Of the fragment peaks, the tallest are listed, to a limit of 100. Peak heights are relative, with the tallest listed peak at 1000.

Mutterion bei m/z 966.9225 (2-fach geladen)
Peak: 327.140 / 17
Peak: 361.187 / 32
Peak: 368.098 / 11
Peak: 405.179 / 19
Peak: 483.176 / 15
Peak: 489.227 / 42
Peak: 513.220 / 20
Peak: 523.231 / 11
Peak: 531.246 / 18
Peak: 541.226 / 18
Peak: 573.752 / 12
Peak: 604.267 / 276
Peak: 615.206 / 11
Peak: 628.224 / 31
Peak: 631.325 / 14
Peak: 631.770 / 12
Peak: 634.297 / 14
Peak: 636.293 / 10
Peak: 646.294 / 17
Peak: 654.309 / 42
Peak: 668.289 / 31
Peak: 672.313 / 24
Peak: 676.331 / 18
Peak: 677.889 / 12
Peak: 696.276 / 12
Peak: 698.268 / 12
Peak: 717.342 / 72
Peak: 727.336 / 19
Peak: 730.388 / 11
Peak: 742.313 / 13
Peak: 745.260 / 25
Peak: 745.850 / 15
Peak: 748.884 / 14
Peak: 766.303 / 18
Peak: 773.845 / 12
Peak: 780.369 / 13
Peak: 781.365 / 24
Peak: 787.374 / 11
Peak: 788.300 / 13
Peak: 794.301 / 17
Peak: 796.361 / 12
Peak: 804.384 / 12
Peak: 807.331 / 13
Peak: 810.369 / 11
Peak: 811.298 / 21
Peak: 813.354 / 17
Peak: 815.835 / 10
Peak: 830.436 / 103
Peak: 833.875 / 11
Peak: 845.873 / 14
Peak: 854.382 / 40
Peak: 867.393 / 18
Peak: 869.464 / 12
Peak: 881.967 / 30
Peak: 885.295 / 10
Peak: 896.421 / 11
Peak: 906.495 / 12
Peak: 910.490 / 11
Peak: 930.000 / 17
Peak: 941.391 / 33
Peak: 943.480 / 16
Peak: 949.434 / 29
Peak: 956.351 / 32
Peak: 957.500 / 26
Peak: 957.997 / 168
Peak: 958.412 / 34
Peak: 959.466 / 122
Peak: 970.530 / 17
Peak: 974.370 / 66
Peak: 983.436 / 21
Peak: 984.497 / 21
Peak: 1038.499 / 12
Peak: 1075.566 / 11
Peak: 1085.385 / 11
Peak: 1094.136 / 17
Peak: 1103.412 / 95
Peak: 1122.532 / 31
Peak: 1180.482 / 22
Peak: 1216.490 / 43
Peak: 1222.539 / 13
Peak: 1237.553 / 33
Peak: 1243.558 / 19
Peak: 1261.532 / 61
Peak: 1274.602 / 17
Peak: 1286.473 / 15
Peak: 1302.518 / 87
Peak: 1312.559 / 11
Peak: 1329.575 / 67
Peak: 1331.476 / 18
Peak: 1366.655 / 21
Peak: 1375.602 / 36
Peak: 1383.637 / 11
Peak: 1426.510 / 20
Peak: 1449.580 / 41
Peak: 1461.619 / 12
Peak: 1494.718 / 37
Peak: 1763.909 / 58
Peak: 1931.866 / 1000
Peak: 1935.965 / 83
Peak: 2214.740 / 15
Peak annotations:
361.187: y3
604.267: y5
717.342: y6
830.436: y7
959.466: y8
1122.532: y9
1261.532: y10
672.313: b7
811.298: b8
974.370: b9
1103.412: b10
1216.490: b11
1329.575: b12
541.226: b6-H2O
654.309: b7-H2O
956.351: b9-H2O
1085.385: b10-H2O
958.412: prec-NH3^2
Likeliest peptide: AEDGSVIDYELIDQDAR + an aluminium ion in place of three protons (+23.958 Da) (site open)
Confidence: low, 40%
Observed mass: 1931.830 Da

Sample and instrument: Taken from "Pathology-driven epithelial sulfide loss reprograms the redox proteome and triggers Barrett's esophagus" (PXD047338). This sample is of Homo sapiens origin. For digestion, trypsin was used. Measurements were performed with timsTOF Pro 2 as the instrument.